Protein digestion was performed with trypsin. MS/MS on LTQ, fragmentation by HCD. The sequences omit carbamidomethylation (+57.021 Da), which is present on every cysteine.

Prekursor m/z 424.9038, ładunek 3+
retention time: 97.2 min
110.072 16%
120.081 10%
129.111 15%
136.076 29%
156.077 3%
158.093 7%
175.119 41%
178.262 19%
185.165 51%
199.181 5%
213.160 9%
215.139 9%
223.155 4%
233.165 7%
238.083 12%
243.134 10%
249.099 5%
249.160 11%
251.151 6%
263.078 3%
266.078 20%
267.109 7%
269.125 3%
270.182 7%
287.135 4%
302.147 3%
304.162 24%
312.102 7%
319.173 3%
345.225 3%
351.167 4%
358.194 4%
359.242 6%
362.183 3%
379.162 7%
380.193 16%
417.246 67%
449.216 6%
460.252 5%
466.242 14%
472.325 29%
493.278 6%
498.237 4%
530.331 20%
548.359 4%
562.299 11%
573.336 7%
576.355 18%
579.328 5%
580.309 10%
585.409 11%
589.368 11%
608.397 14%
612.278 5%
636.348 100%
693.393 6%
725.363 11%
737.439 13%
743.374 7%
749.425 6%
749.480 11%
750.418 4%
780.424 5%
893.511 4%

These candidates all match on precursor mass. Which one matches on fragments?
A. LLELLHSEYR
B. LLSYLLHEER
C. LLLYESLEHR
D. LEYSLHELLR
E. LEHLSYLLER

Option: E; peptide: LEHLSYLLER. Matched fragment ions of the b and y series: 2 for A, 3 for B, 2 for C, 5 for D and 12 for E.

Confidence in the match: firm, 99%
Labelled peaks: 110.072: Imm-H; 136.076: Imm-Y; 158.093: y1-17; 175.119: y1; 215.139: a2; 243.134: b2; 287.135: y2-17; 304.162: y2; 362.183: b3-18; 380.193: b3; 417.246: y3; 493.278: b4; 530.331: y4; 562.299: b5-18; 580.309: b5; 693.393: y5; 725.363: b6-18; 743.374: b6; 780.424: y6; 893.511: y7